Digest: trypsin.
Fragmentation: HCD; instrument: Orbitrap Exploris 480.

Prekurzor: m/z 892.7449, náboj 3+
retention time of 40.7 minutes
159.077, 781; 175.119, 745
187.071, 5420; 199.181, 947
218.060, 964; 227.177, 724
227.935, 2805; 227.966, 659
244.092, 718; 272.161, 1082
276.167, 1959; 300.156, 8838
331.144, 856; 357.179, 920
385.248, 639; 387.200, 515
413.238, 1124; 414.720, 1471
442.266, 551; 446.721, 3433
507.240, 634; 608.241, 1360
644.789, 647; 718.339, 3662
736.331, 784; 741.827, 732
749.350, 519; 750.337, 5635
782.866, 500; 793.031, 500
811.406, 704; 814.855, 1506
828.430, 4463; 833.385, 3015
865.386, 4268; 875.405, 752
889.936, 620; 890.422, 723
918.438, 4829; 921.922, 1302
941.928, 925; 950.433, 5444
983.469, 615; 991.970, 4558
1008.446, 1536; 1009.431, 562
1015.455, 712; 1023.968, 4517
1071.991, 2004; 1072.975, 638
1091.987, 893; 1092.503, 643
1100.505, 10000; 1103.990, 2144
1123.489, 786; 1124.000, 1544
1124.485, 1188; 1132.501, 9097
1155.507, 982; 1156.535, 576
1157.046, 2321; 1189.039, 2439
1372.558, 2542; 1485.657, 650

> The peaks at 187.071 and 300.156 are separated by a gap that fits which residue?
The gap is 113.085, which matches leucine or isoleucine (L/I), residue mass 113.084.

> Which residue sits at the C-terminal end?
It is arginine (R).

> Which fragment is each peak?
175.119,y1
276.167,y2
446.721,y7++
644.789,y11++
750.337,y13++
814.855,y14++
865.386,y15++
921.922,y16++
950.433,y17++
1023.968,y18++
1103.990,y19++
1132.501,y20++
1189.039,y21++
793.031,y21+++
187.071,b2
300.156,b3
413.238,b4
387.200,y3-H2O
828.430,y7-CH4SO
875.405,y7-NH3
414.720,y7-CH4SO++
718.339,y13-CH4SO++
741.827,y13-NH3++
833.385,y15-CH4SO++
918.438,y17-CH4SO++
941.928,y17-NH3++
991.970,y18-CH4SO++
1015.455,y18-NH3++
1071.991,y19-CH4SO++
1123.489,y20-H2O++
1157.046,y21-CH4SO++
782.866,b15-H2O++
159.077,a2
272.161,a3
199.181,internal-LL-CO
218.060,internal-GC(+57.02)
227.177,internal-LL
331.144,internal-LGC(+57.02)
608.241,internal-PNHGSD
1124.000,y20-H2O++ isotope

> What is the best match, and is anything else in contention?
#1 GELLGC(+57.02)FGLTEPNHGSDPSRM(+15.99)ETR 0.99